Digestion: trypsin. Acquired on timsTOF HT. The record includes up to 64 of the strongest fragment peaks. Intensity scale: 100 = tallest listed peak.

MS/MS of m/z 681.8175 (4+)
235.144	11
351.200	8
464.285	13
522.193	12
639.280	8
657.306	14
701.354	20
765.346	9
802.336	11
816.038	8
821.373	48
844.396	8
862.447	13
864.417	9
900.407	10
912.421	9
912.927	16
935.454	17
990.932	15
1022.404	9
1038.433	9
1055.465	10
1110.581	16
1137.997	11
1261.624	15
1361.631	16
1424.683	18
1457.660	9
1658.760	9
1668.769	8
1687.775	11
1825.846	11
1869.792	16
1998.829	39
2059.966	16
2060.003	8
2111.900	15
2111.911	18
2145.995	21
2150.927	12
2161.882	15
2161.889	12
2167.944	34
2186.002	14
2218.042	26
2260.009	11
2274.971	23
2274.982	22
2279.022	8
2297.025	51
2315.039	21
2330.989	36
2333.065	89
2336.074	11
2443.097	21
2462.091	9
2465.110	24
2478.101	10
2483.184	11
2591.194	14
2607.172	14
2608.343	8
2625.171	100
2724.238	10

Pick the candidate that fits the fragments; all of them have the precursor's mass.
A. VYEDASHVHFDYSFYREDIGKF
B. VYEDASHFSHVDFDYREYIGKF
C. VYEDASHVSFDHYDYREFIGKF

Candidate A.

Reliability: 99%
Matched peaks: 351.200 (y3), 464.285 (y4), 1261.624 (y10), 1424.683 (y11), 912.421 (y14^2), 2059.966 (y16), 2218.042 (y18), 2333.065 (y19), 2462.091 (y20), 821.373 (y20^3), 2625.171 (y21), 802.336 (b7), 1668.769 (y13-18), 2315.039 (y19-18), 2607.172 (y21-18), 235.144 (a2), 2724.238 (precursor), 912.927 (y14^2+i)